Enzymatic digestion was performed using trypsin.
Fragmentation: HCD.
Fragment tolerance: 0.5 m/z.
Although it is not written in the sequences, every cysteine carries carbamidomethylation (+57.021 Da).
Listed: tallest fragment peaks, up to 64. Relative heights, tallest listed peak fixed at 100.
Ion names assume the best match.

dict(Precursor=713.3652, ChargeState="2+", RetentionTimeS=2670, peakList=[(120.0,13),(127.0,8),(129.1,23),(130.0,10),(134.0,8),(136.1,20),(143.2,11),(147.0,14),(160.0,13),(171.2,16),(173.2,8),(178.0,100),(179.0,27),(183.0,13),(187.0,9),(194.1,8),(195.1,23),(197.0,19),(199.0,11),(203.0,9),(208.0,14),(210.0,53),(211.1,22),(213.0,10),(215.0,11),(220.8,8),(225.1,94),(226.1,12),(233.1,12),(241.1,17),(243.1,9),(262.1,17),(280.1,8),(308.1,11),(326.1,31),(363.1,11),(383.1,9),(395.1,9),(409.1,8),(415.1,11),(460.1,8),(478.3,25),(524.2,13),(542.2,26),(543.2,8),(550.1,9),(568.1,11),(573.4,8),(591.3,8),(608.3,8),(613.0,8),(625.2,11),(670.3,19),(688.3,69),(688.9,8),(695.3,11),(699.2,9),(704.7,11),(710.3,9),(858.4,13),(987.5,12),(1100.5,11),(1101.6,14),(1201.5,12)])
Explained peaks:
ion	m/z
y1 +K	147.0
y2 +D	262.1
y3 +T	363.1
y4 +D	478.3
y5 +L	591.3
y6 +P	688.3
y8 +GL	858.4
y9 +E	987.5
y10 +L	1100.5
y11 +T	1201.5
b2 +SH	225.1
b3 +T	326.1
b5 +LE	568.1
b6 +G	625.2
y1-H2O	129.1
y4-H2O	460.1
b3-H2O	308.1
b5-H2O	550.1
b6-NH3	608.3
b8-H2O²⁺	409.1
a2	197.0
a7	710.3
y6-H2O or y12²⁺	670.3
Possible identities:
1. SHTLEGLPLDTDK, probability 0.99
Formula: C61H100N16O23
Theoretical neutral mass: 1424.7147 Da
Mass error: +0.8 ppm
Cleavages seen: 11 of 12
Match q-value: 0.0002
Stretches of unproven order: S1-H2